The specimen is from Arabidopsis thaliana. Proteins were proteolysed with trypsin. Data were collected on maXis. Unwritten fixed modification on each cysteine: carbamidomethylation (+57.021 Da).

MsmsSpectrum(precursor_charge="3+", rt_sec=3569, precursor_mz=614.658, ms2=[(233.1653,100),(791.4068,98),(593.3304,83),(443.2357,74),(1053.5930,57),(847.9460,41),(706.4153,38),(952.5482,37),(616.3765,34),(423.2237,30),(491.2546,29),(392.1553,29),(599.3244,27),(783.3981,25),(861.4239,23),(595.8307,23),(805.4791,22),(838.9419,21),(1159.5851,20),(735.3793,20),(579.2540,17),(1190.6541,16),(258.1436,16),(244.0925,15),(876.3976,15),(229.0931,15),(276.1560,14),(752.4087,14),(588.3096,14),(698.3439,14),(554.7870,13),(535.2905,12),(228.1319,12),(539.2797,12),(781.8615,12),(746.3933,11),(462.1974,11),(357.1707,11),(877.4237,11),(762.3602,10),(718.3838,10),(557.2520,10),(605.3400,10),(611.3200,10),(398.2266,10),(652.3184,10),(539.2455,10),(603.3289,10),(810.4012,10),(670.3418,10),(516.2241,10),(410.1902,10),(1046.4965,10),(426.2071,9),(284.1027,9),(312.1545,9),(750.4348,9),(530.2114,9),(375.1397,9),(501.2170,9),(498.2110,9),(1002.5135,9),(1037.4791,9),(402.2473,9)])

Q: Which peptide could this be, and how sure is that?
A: FLNNYHTFVLGLFEK, almost certain

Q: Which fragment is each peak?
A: 228.1319 internal LN; 229.0931 internal NN; 233.1653 a2; 258.1436 y2-H2O; 276.1560 y2; 392.1553 internal NNY; 423.2237 y3; 593.3304 y5; 595.8307 y10(2+); 706.4153 y6; 791.4068 y13(2+); 805.4791 y7; 838.9419 y14-H2O(2+); 847.9460 y14(2+); 952.5482 y8; 1037.4791 b8; 1053.5930 y9; 1190.6541 y10

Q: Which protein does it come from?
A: protein disulfide-isomerase (AXX17_At1g46530, A0A178WDL4), residues 199 to 213 (other genes whose proteins hold it: 1).